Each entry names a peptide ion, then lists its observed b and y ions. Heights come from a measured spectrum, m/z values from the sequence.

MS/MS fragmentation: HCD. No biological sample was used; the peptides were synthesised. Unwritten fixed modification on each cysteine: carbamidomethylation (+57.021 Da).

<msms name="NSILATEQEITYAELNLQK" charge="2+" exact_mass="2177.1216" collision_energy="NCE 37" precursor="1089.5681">
<mz>147.113 202.082 275.171 315.166 388.255 499.287 502.298 615.382 729.378 744.425 815.462 978.525 1079.573 1192.657 1321.700 1578.801</mz>
<intensity>30 509 150 999 150 40 370 270 20 190 220 140 220 80 50 30</intensity>
<ann>"y1" "b2" "y2" "b3" "y3" "b5" "y4" "y5" "b7" "y6" "y7" "y8" "y9" "y10" "y11" "y13"</ann>
</msms>

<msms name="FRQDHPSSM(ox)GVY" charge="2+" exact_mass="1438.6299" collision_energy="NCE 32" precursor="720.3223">
<mz>182.081 281.150 304.177 432.235 434.707 478.223 547.262 551.740 572.238 580.251 629.785 684.321 756.323 781.374 868.406 893.382 955.438 1102.474 1159.495</mz>
<intensity>60 30 30 20 110 120 599 170 20 599 170 999 140 30 40 10 30 20 30</intensity>
<ann>"y1" "y2" "b2" "b3" "b7++" "b8++" "b4" "b9++" "y5" "b10++" "b11++" "b5" "y7" "b6" "b7" "y8" "b8" "b9" "b10"</ann>
</msms>

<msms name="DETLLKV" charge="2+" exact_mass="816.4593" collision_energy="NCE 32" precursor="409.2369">
<mz>118.086 236.678 245.077 246.181 346.124 359.265 459.209 472.349 572.293 573.397 700.388</mz>
<intensity>250 50 599 999 200 410 30 190 40 310 30</intensity>
<ann>"y1" "y4++" "b2" "y2" "b3" "y3" "b4" "y4" "b5" "y5" "b6"</ann>
</msms>

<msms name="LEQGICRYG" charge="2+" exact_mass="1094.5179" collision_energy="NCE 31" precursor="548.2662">
<mz>239.103 243.134 334.663 371.193 395.204 427.203 428.214 429.219 555.234 668.318 725.340 853.398 982.441</mz>
<intensity>30 320 30 40 170 60 40 40 579 160 939 999 260</intensity>
<ann>"y2" "b2" "y5++" "b3" "y3" "y7++" "b4" "b7++" "y4" "y5" "y6" "y7" "y8"</ann>
</msms>

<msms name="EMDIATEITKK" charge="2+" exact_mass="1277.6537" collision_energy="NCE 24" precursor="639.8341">
<mz>147.113 261.090 275.208 376.117 376.255 395.737 452.279 489.201 489.340 509.793 560.238 575.313 618.382 719.430 790.467 903.551 1018.578 1132.555</mz>
<intensity>80 150 60 290 100 20 130 90 110 270 60 190 120 500 999 230 569 20</intensity>
<ann>"y1" "b2" "y2" "b3" "y3" "y7++" "y8++" "b4" "y4" "y9++" "b5" "y10++" "y5" "y6" "y7" "y8" "y9" "b10"</ann>
</msms>

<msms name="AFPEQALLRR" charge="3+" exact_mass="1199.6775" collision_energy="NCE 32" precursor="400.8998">
<mz>175.119 219.113 314.716 378.746 443.267 491.793 557.388 565.327 628.425 756.484 885.526</mz>
<intensity>140 50 20 240 380 999 20 20 30 30 20</intensity>
<ann>"y1" "b2" "y5++" "y6++" "y7++" "y8++" "y4" "y9++" "y5" "y6" "y7"</ann>
</msms>

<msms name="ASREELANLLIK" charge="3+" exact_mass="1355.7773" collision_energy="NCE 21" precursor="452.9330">
<mz>147.113 159.076 222.614 243.686 260.197 287.135 300.708 315.178 336.226 343.677 373.281 379.196 392.768 436.217 444.220 486.365 492.759 549.301 573.263 599.861 600.408 643.377 671.445 686.347 757.384 784.529 871.427 984.511 1097.595</mz>
<intensity>180 20 20 30 190 180 90 20 150 350 330 190 110 130 50 270 150 70 699 120 999 350 989 579 180 110 130 40 40</intensity>
<ann>"y1" "b2" "b4++" "y4++" "y2" "b5++" "y5++" "b3" "y6++" "b6++" "y3" "b7++" "y7++" "b8++" "b4" "y4" "b9++" "b10++" "b5" "y10++" "y5" "y11++" "y6" "b6" "b7" "y7" "b8" "b9" "b10"</ann>
</msms>

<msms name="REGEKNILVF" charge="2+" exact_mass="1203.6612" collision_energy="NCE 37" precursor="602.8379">
<mz>166.086 265.155 286.151 300.659 343.172 357.680 414.222 470.764 472.215 520.298 600.310 714.353 827.437 940.521 1039.589</mz>
<intensity>270 303 101 34 34 539 943 247 573 56 999 977 719 404 34</intensity>
<ann>"y1" "y2" "b2" "b5++" "b3" "b6++" "b7++" "b8++" "b4" "b9++" "b5" "b6" "b7" "b8" "b9"</ann>
</msms>

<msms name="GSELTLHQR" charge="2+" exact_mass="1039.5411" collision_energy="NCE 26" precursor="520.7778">
<mz>145.061 175.119 274.103 277.164 303.178 327.688 384.230 387.187 440.236 448.751 488.235 492.267 553.320 601.319 654.368 738.378 767.452 866.437 896.495</mz>
<intensity>110 110 410 10 290 90 320 120 599 320 140 160 509 40 999 110 340 50 100</intensity>
<ann>"b2" "y1" "b3" "y4++" "y2" "y5++" "y6++" "b4" "y3" "y7++" "b5" "y8++" "y4" "b6" "y5" "b7" "y6" "b8" "y7"</ann>
</msms>

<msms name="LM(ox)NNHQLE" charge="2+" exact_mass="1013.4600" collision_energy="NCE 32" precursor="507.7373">
<mz>148.060 261.127 261.145 313.639 377.669 489.213 526.262 626.271 640.305 754.348 867.414 901.383</mz>
<intensity>490 80 220 70 949 60 320 410 110 999 60 500</intensity>
<ann>"y1" "b2" "y2" "b5++" "b6++" "b4" "y4" "b5" "y5" "y6" "b7" "y7"</ann>
</msms>

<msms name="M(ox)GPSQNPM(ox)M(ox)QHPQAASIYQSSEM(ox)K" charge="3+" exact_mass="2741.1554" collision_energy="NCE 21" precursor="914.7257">
<mz>205.064 294.148 517.208 631.250 644.249 728.343 796.872 827.842 860.902 871.358 888.377 1056.463 1073.461 1088.493 1113.485 1160.493 1177.514 1221.030 1225.015 1269.557 1298.067 1298.532 1455.678</mz>
<intensity>71 36 143 178 107 214 71 71 71 36 71 999 71 36 606 36 107 71 71 107 36 71 36</intensity>
<ann>"b2" "y2" "b5" "b6" "b11++" "y13++" "y14++" "b15++" "y15++" "b16++" "y7" "y18++" "b19++" "y9" "y19++" "b21++" "y20++" "y21++" "b22++" "y22++" "y23++" "b23++" "y13"</ann>
</msms>

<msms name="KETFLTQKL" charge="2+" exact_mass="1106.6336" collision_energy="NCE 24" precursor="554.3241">
<mz>132.102 258.145 260.197 359.193 388.255 488.777 489.303 506.261 602.387 619.345 720.393 749.456 848.451 850.503 976.546 979.546</mz>
<intensity>110 137 397 110 137 356 356 110 137 465 315 219 958 725 178 999</intensity>
<ann>"y1" "b2" "y2" "b3" "y3" "b8++" "y4" "b4" "y5" "b5" "b6" "y6" "b7" "y7" "b8" "y8"</ann>
</msms>

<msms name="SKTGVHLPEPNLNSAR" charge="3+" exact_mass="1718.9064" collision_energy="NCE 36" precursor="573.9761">
<mz>159.095 175.119 216.134 246.156 305.669 333.188 386.209 447.231 473.272 475.259 499.257 560.315 610.331 624.328 674.358 723.415 752.897 771.411 773.405 900.453 949.510 997.506 1110.590</mz>
<intensity>10 160 150 30 110 110 240 200 40 20 20 260 230 30 260 180 20 949 30 100 70 999 100</intensity>
<ann>"b3++" "y1" "b2" "y2" "b6++" "y3" "y7++" "y4" "b5" "b9++" "y9++" "y5" "b6" "y11++" "y6" "b7" "y14++" "y7" "b15++" "y8" "b9" "y9" "y10"</ann>
</msms>

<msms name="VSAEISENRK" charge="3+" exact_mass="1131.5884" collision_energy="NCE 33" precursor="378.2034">
<mz>147.113 187.108 303.214 317.169 373.711 417.257 438.233 473.751 517.267 546.299 633.331 746.416 875.458 946.495</mz>
<intensity>30 50 30 70 90 190 40 40 30 130 999 430 220 10</intensity>
<ann>"y1" "b2" "y2" "y5++" "y6++" "y3" "y7++" "y8++" "y9++" "y4" "y5" "y6" "y7" "y8"</ann>
</msms>